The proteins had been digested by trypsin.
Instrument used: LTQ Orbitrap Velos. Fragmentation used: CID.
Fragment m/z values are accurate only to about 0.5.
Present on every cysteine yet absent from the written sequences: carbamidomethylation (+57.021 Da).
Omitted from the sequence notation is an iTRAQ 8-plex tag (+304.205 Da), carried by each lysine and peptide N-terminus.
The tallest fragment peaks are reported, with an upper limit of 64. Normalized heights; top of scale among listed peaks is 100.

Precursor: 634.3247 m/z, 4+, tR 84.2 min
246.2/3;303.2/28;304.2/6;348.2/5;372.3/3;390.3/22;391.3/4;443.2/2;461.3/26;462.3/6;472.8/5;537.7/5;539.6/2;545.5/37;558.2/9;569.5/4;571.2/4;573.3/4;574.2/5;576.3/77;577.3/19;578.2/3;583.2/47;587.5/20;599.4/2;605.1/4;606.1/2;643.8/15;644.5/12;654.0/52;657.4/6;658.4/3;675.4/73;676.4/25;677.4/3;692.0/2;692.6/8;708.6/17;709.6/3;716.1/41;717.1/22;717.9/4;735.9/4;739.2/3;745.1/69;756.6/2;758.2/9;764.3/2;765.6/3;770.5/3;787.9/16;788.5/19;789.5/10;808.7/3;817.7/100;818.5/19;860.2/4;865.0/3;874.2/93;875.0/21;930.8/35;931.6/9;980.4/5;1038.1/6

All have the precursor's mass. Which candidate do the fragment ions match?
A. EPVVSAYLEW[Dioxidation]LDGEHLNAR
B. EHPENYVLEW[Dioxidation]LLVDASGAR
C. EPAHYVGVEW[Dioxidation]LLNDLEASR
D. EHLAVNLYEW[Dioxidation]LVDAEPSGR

B

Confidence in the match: good
Ions assigned: {"y2": 246.2, "y3": 303.2, "y4": 390.3, "y5": 461.3, "y6": 576.3, "y7": 675.4, "y8": 788.5, "b7²⁺": 587.5, "b8²⁺": 643.8, "b9²⁺": 708.6, "b10²⁺": 817.7, "b11²⁺": 874.2, "b12²⁺": 930.8, "y5-H2O": 443.2, "y6-H2O": 558.2, "y7-H2O": 657.4, "y8-H2O": 770.5, "y4 M+1": 391.3, "y5 M+1": 462.3, "y6 M+1": 577.3, "y7 M+1": 676.4, "y8 M+1": 789.5}